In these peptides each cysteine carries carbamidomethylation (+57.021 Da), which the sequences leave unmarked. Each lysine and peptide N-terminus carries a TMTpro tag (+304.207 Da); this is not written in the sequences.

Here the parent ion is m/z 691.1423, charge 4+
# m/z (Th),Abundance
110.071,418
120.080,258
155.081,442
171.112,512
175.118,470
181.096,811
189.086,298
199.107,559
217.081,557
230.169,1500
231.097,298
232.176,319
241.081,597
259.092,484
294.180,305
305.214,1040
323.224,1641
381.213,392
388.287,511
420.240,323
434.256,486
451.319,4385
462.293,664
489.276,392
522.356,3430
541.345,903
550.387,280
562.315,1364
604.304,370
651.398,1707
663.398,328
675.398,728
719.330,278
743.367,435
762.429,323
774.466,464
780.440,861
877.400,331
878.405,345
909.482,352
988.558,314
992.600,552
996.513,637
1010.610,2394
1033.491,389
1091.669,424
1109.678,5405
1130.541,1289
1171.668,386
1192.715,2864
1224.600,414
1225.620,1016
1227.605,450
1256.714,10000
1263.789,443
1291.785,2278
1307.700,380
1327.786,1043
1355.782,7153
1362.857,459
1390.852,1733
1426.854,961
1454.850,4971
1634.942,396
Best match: KGESVM(ox)VVPTLSEEEAK
Match confidence: 99%
Molecular formula: C102[13C]21H208N22[15N]6O39S
Calculated monoisotopic mass: 2760.5401 Da
Error: +0.0 ppm
Share of listed intensity explained: 76%
Bond coverage: 12 of 16
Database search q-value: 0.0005
Organism: Mus musculus
Observed mass: 2760.540 Da
Residues the ladder does not order: K1-E3, P9-L11
Peak assignments: internal PT-CO (171.112), internal PT-H2O (181.096), internal ES-CO (189.086), internal PT (199.107), internal ES (217.081), internal EE-CO (231.097), internal EE-H2O (241.081), internal EE (259.092), tag ion (305.214), y1 (451.319), b3++ (462.293), y2 (522.356), y3 (651.398), y4-H2O (762.429), y4 (780.440), y5 (909.482), b4-H2O (992.600), y6 (996.513), b4 (1010.610), b5-H2O (1091.669), b5 (1109.678), b6-CH4SO (1192.715), b6 (1256.714), b7-CH4SO (1291.785), y9 (1307.700), a7 (1327.786), b7 (1355.782), b8-CH4SO (1390.852), a8 (1426.854), b8 (1454.850), b10-H2O (1634.942)

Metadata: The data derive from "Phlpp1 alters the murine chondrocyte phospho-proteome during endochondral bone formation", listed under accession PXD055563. Organism of origin: Mus musculus. Recorded for this sample: material: chondrocytes; extract: total protein (unenriched); fraction: 03. Cleavage enzyme: trypsin. Data acquired on Orbitrap Fusion Lumos.